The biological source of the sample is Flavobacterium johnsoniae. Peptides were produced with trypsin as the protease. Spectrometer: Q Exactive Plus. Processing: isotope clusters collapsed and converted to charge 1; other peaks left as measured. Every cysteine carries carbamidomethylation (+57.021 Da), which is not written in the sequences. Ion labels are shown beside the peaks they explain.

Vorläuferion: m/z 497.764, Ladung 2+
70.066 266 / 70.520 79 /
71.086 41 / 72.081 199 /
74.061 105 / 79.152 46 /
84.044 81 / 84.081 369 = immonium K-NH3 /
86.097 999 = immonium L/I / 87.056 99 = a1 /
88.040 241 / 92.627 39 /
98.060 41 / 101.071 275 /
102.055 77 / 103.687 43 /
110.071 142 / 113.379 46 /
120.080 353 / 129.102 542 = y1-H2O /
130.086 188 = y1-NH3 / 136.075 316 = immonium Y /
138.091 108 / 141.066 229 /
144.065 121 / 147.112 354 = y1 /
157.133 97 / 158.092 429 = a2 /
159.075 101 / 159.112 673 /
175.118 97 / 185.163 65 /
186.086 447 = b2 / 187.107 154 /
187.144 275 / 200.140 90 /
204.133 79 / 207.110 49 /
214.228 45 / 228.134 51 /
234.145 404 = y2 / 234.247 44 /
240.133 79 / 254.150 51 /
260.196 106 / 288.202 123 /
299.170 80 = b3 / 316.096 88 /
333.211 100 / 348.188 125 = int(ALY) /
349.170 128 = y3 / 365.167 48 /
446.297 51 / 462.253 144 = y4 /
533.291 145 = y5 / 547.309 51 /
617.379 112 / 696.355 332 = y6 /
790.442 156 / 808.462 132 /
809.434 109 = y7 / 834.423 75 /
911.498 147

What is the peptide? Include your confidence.
NALYAIN(deam)SK 99%